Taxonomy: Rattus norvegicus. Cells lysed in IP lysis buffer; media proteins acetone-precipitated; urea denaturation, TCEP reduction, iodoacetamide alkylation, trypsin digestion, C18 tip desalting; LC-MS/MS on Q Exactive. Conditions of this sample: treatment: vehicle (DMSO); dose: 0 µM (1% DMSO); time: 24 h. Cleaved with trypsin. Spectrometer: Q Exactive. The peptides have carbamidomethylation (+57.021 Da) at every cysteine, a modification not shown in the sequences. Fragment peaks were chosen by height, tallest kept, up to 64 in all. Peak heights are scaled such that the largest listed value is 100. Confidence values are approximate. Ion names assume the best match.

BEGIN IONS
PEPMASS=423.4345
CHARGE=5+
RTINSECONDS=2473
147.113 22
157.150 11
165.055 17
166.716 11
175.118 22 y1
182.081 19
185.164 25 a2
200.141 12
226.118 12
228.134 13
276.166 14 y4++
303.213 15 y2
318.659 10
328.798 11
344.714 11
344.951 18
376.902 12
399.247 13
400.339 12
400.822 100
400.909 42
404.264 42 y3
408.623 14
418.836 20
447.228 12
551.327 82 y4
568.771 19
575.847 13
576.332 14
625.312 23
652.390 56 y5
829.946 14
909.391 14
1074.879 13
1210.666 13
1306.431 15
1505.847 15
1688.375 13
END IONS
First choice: VIDKDGIHNLENITFTKR, probability 0.90
PTMs: none
Formula: C93H153N27O29
Calculated monoisotopic mass: 2112.1328 Da
Precursor error: +1.6 ppm
Explained intensity: 31%
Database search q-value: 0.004
Residues the ladder does not order: V1-I13